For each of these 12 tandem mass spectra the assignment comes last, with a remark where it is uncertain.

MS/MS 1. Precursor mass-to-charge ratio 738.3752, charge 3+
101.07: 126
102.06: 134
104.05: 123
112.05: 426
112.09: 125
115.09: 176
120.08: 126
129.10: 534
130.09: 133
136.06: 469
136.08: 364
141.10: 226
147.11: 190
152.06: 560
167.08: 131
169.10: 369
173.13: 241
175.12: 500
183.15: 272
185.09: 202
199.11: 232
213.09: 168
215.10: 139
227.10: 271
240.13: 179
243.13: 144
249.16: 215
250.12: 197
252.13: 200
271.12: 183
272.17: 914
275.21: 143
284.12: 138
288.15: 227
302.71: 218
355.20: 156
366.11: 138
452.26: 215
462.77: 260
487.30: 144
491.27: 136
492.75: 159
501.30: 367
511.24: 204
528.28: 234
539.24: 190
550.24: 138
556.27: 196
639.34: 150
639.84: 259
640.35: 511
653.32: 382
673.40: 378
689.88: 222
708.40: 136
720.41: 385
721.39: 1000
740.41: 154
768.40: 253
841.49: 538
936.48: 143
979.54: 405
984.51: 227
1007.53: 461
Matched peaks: y1+ (175.12); y4+ (487.30); y6+ (673.40); y8+ (841.49); b8+ (768.40); b10+ (936.48); b11+ (1007.53); y9-H3PO4++ (462.77); a8+ (740.41); a11+ (979.54); imm(Q) (101.07); imm(E) (102.06); imm(R-NH3) (112.09)
Top hit: LREGPGSAPAAPST(+79.97)PASVIAQR 80%; else LREGPGSAPAAPS(+79.97)TPASVIAQR 10%
The site of the modification is ambiguous.

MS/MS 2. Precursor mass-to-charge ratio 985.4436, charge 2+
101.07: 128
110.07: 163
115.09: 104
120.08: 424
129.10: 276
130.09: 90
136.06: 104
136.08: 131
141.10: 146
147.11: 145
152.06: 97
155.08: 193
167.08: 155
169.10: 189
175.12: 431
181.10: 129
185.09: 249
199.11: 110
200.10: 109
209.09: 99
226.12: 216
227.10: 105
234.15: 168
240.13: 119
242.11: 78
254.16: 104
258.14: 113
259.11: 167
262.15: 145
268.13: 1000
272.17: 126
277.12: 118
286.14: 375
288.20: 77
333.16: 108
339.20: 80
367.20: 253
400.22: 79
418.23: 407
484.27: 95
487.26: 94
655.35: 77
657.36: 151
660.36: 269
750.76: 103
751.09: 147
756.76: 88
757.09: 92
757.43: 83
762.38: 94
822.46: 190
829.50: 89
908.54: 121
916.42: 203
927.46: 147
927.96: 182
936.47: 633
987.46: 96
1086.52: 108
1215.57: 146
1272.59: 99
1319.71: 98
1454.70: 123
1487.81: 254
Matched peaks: y1+ (147.11); y2+ (234.15); y4+ (418.23); b2+ (254.16); b8+ (916.42); b9+ (987.46); b10+ (1086.52); b11+ (1215.57); b12+ (1272.59); y1-H2O+ (129.10); y1-NH3+ (130.09); y4-H2O+ (400.22); y5-H3PO4+ (487.26); y7-H3PO4+ (657.36); b14-H3PO4+ (1454.70); precursor-H3PO4++ (936.47); int(DAV) (286.14); imm(F) (120.08)
Top hit: RPAEEAFDAVEGLS(+79.97)PSSK 90%

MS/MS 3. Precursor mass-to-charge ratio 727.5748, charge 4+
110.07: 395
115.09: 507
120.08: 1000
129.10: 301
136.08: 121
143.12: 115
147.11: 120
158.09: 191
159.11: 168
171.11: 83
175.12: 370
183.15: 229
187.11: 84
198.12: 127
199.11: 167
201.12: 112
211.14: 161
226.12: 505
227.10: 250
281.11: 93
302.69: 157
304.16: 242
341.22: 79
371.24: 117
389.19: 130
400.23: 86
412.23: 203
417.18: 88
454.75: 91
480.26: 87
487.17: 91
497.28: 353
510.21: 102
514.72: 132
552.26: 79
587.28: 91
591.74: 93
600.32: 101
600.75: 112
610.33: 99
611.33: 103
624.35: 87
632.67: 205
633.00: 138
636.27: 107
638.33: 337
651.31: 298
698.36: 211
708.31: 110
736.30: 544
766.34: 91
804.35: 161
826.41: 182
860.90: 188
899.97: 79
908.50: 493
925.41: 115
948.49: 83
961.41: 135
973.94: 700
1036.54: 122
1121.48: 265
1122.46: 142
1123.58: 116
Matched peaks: y1+ (175.12); y2+ (304.16); y5+ (651.31); y6+ (766.34); y9+ (1121.48); y13++ (804.35); y14++ (860.90); y15++ (925.41); y16++ (973.94); b2+ (187.11); b4+ (510.21); b6+ (736.30); b7++ (417.18); b8+ (961.41); y1-NH3+ (158.09); b4-H3PO4+ (412.23); b6-H3PO4+ (638.33); a2+ (159.11); a6+ (708.31); int(PQ-CO) (198.12); int(PE-CO) (199.11); int(LS) (201.12); int(PQ) (226.12); int(PE) (227.10); imm(F) (120.08)
Top hit: SVRS(+79.97)PEPQPELSQRDPEEDAFEER 95%

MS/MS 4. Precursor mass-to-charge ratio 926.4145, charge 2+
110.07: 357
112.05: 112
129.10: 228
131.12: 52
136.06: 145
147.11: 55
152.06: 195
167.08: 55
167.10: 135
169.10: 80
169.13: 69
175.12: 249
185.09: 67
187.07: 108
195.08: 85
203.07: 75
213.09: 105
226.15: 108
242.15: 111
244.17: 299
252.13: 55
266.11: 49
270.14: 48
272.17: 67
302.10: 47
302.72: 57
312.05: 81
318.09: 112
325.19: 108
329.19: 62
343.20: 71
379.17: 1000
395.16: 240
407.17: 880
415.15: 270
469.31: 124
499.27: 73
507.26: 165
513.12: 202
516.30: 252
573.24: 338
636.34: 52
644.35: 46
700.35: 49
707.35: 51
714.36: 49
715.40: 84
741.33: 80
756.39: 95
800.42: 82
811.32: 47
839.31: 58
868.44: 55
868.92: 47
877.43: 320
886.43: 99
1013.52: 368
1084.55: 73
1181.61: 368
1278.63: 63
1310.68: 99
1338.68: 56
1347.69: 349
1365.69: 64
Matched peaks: y1+ (175.12); y4+ (516.30); y5+ (644.35); y6+ (715.40); y9+ (1013.52); y9++ (507.26); y10+ (1084.55); y11+ (1181.61); b2+ (213.09); b4+ (407.17); b8+ (839.31); y4-NH3+ (499.27); y13-H3PO4+ (1347.69); b2-H2O+ (195.08); b6-H3PO4+ (573.24); b8-H3PO4+ (741.33); a2+ (185.09); a4+ (379.17); a8+ (811.32); precursor-H3PO4++ (877.43); int(PA) (169.10); imm(H) (110.07)
Top hit: (-17.03)-QTGHPS(+79.97)PAPSNAQPMIR 99%

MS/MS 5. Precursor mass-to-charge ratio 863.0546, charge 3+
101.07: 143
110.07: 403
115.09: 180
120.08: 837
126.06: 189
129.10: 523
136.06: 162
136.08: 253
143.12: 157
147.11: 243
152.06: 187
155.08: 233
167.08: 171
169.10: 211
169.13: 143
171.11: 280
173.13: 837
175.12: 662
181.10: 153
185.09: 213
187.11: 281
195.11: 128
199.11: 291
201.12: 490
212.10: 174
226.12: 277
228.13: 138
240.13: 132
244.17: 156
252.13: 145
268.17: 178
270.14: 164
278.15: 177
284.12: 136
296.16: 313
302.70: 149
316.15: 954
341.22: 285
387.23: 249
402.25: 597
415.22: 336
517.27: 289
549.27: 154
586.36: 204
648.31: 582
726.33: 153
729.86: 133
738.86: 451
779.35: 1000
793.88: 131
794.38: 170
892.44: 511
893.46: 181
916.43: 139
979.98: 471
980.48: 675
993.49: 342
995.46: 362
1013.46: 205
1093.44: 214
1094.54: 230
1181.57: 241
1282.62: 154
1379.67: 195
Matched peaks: y1+ (175.12); y3+ (402.25); y4+ (517.27); y5+ (648.31); y6+ (779.35); y7+ (892.44); y8+ (993.49); y9+ (1094.54); y10+ (1181.57); y11+ (1282.62); y12+ (1379.67); y13++ (738.86); b2+ (201.12); y5-NH3++ (316.15); y13-H2O++ (729.86); b3-H3PO4+ (270.14); b10-H3PO4+ (1013.46); b10-H2O+ (1093.44); a2+ (173.13); int(PS-H2O) (167.08); int(TP-CO) (171.11); int(TP-H2O) (181.10); int(PS) (185.09); int(PP) (195.11); int(TP) (199.11); int(NL) (228.13); int(TPP-H2O) (278.15); int(TPP) (296.16); imm(H) (110.07); imm(Y) (136.08)
Top hit: SIS(+79.97)PSHTGYTPPTSTTLMMDNLR 75%; else SISPS(+79.97)HTGYTPPTSTTLMMDNLR 10%; else SISPSHT(+79.97)GYTPPTSTTLMMDNLR 5%
The site of the modification is ambiguous.

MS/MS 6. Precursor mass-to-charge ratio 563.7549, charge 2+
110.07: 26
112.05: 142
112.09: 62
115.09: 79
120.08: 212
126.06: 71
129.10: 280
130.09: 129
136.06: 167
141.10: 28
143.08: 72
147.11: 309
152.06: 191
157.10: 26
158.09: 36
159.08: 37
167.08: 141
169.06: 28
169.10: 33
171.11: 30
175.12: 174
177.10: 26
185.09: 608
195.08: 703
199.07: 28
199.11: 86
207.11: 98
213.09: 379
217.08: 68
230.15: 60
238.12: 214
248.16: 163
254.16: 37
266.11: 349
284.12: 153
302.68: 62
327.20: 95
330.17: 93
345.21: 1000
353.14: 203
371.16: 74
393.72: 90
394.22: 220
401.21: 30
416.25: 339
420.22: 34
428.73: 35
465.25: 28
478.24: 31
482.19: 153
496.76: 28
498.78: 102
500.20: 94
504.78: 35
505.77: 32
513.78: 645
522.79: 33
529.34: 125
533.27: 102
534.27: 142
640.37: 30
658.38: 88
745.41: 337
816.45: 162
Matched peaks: y1+ (147.11); y2+ (248.16); y3+ (345.21); y4+ (416.25); y5+ (529.34); y6+ (658.38); y7+ (745.41); y8+ (816.45); y1-H2O+ (129.10); y1-NH3+ (130.09); y2-H2O+ (230.15); y3-H2O+ (327.20); y6-H2O+ (640.37); b2-H3PO4+ (213.09); b3-H3PO4+ (284.12); b4-H3PO4+ (371.16); b5-H3PO4+ (500.20); int(SEI) (330.17); int(ASEI) (401.21)
Top hit: (+42.01)-ST(+79.97)ASEIAPTK 50%; else (+42.01)-S(+79.97)TASEIAPTK 45%
The site of the modification is ambiguous.

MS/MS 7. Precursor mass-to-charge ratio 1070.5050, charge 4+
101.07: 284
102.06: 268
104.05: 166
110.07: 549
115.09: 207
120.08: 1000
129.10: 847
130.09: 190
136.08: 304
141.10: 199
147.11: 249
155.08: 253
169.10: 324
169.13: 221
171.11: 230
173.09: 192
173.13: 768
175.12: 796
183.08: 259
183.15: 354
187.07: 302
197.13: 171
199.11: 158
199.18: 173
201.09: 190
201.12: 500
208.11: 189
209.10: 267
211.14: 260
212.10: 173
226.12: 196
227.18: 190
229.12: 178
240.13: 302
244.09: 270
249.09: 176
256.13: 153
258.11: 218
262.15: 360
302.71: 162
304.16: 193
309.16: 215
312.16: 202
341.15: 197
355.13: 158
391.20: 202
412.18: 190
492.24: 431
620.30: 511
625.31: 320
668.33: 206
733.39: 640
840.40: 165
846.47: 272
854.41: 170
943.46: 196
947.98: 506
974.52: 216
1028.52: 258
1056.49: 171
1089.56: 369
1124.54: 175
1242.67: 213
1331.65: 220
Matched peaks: y1+ (175.12); y2+ (304.16); y5+ (625.31); y5+++ (209.10); y7+ (840.40); b3+ (256.13); y7-NH3++ (412.18); imm(Q) (101.07); imm(E) (102.06); imm(H) (110.07); imm(Y) (136.08)
Top hit: TGPLNDT(+79.97)PTAPLGHHYGQSSSSIPIISASQQSESQPSHER 15%; else TGPLNDTPTAPLGHHYGQSSSSIPIIS(+79.97)ASQQSESQPSHER 5%; else TGPLNDTPTAPLGHHYGQSSSSIPIISAS(+79.97)QQSESQPSHER 5%; else TGPLNDTPTAPLGHHYGQSSSS(+79.97)IPIISASQQSESQPSHER 5%
The site of the modification is ambiguous.

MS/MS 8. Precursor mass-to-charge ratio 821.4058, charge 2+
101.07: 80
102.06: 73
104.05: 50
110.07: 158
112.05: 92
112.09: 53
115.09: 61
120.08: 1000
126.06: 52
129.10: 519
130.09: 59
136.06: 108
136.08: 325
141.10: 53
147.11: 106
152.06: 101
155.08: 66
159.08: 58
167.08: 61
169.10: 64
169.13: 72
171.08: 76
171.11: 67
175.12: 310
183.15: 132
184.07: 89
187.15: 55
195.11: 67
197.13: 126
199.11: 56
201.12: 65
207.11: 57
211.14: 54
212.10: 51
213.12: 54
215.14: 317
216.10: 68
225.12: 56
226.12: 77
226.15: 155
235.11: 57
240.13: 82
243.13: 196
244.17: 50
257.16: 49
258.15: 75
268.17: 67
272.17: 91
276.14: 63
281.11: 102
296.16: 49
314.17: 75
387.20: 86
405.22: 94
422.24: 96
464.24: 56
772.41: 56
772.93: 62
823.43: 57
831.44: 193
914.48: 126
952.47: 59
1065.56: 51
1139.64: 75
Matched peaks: y1+ (175.12); y7+ (831.44); b3+ (405.22); y2-NH3+ (257.16); y8-H3PO4+ (914.48); y10-H3PO4+ (1139.64); b3-H2O+ (387.20); precursor-H3PO4++ (772.41); imm(E) (102.06); imm(M) (104.05); imm(R-NH3) (112.09); imm(F) (120.08)
Top hit: KFEPKT(+79.97)PTVEMVR 90%

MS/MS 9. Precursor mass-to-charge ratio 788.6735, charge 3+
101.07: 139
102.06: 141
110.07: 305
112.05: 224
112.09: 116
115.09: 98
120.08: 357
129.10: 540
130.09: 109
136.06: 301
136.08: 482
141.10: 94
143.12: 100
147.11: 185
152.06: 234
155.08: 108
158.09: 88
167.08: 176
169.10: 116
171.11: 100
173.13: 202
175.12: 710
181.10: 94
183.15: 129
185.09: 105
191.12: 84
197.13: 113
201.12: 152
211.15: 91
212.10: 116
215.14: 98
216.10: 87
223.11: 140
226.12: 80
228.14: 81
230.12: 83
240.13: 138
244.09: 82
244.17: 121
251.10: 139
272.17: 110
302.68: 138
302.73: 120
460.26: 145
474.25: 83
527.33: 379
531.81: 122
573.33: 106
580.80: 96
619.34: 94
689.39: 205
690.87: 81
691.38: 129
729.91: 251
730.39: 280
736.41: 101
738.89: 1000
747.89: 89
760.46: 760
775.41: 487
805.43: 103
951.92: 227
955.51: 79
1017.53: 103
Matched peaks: y1+ (175.12); y8+ (775.41); y11++ (580.80); b2+ (251.10); y1-NH3+ (158.09); y19-H3PO4++ (951.92); a2+ (223.11); imm(Q) (101.07); imm(E) (102.06); imm(R-NH3) (112.09); imm(Y) (136.08)
Top hit: YSIGGAS(+79.97)DDEEEQKPGKGSSSR 60%

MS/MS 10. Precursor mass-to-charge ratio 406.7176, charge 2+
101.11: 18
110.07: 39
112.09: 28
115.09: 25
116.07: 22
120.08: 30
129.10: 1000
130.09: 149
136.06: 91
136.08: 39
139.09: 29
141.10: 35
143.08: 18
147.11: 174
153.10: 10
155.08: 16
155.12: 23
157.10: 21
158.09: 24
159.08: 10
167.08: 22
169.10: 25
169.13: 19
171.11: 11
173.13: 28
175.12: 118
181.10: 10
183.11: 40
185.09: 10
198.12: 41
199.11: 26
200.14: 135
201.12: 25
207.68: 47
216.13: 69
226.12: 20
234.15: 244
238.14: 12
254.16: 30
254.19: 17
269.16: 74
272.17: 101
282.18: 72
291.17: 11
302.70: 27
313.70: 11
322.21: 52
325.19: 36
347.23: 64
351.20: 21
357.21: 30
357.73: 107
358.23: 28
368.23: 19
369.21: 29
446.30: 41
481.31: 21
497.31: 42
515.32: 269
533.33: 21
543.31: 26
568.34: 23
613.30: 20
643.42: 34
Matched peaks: y1+ (147.11); y2+ (234.15); y3+ (347.23); y4+ (446.30); y5+ (613.30); b2+ (200.14); y1-H2O+ (129.10); y1-NH3+ (130.09); y2-H2O+ (216.13); y5-H3PO4+ (515.32); y6-H3PO4+ (643.42); y6-H3PO4++ (322.21); b2-NH3+ (183.11); b3-H3PO4+ (269.16); b4-H3PO4+ (368.23); b5-H3PO4+ (481.31); precursor-H3PO4++ (357.73); imm(K) (101.11)
Top hit: AKS(+79.97)VLSK 99%

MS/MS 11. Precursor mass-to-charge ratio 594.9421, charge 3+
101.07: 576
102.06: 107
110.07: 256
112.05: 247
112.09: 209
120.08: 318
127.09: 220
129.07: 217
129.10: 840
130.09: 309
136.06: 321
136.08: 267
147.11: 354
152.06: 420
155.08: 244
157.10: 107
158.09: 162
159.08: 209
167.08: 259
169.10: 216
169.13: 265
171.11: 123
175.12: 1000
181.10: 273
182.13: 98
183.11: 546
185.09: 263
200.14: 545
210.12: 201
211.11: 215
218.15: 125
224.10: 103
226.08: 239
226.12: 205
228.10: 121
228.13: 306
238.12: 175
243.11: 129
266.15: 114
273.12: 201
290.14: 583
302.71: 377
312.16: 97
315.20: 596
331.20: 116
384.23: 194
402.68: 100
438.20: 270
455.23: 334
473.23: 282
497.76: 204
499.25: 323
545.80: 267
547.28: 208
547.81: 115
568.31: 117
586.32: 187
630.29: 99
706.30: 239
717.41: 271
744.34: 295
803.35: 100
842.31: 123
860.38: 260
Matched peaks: y1+ (147.11); y2+ (218.15); y3+ (315.20); y7+ (842.31); b2+ (228.13); b5+ (473.23); b6+ (586.32); y1-H2O+ (129.10); y1-NH3+ (130.09); y4-H3PO4+ (384.23); y5-H3PO4+ (499.25); y6-H3PO4+ (630.29); y7-H3PO4+ (744.34); b2-H2O+ (210.12); b2-NH3+ (211.11); b3-NH3+ (312.16); b5-H2O+ (455.23); b6-H2O+ (568.31); a1+ (101.07); a2+ (200.14)
Top hit: QVTSGIQNLNMDS(+79.97)PAK 99%

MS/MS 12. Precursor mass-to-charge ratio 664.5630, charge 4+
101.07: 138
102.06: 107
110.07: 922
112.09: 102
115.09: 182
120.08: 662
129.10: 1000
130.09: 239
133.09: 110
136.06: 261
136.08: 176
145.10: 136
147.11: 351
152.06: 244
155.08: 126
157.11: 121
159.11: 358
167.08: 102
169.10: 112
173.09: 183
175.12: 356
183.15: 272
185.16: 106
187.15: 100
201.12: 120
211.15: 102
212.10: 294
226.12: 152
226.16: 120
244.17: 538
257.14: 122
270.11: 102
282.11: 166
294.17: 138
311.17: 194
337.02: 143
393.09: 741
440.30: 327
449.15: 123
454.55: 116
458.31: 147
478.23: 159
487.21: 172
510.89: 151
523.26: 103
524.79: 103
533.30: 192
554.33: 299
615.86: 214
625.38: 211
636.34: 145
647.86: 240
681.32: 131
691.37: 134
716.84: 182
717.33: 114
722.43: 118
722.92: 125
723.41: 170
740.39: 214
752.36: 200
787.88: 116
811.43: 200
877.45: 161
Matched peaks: y1+ (147.11); y2+ (244.17); y5+ (554.33); y7+ (740.39); y8+ (811.43); b2+ (294.17); b13+++ (487.21); b14+++ (510.89); y1-H2O+ (129.10); y1-NH3+ (130.09); y2-H2O+ (226.16); b13-H3PO4++ (681.32); b14-H3PO4++ (716.84); b15-H3PO4++ (752.36); b16-H3PO4++ (787.88); int(PNV) (311.17); imm(Q) (101.07); imm(H) (110.07); imm(R-NH3) (112.09)
Top hit: RHS(+79.97)SDKGSTHSAQAAATAADAPNVPK 25%; else RHSSDKGSTHS(+79.97)AQAAATAADAPNVPK 25%; else RHSS(+79.97)DKGSTHSAQAAATAADAPNVPK 15%; else RHSSDKGS(+79.97)THSAQAAATAADAPNVPK 15%
The site of the modification is ambiguous.

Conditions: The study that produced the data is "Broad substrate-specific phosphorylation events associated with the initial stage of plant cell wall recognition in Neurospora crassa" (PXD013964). The specimen is from Neurospora crassa. The proteins underwent trypsin digestion. MS used: Q Exactive.